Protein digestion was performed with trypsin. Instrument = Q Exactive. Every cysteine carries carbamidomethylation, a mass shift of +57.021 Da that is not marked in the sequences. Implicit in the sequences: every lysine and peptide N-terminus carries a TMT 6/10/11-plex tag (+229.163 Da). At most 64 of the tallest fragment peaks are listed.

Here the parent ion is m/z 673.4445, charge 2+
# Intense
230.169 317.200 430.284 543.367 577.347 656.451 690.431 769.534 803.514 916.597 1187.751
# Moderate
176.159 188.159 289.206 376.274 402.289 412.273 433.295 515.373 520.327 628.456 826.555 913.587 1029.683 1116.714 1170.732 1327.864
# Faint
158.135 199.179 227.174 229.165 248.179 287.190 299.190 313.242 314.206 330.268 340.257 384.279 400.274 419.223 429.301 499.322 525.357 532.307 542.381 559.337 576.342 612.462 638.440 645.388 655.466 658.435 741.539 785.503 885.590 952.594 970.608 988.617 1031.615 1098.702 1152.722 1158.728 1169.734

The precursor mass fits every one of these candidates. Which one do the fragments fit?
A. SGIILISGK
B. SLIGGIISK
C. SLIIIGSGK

Candidate C, SLIIIGSGK. Ion matches (b and y): 8 for A, 8 for B and 16 for C.

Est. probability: 99%
Fragment ions:
internal LI-CO	199.179
internal LI	227.174
whole tag	230.169
a1	289.206
b1	317.200
internal LII	340.257
y1	376.274
a2	402.289
b2-H2O	412.273
b2	430.284
y2	433.295
a3	515.373
y3	520.327
b3-H2O	525.357
b3	543.367
y4-H2O	559.337
y4	577.347
a4	628.456
b4-H2O	638.440
b4	656.451
y5	690.431
a5	741.539
b5	769.534
y6-H2O	785.503
y6	803.514
b6	826.555
a7	885.590
b7	913.587
y7	916.597
b8-H2O	952.594
b8	970.608
y8	1029.683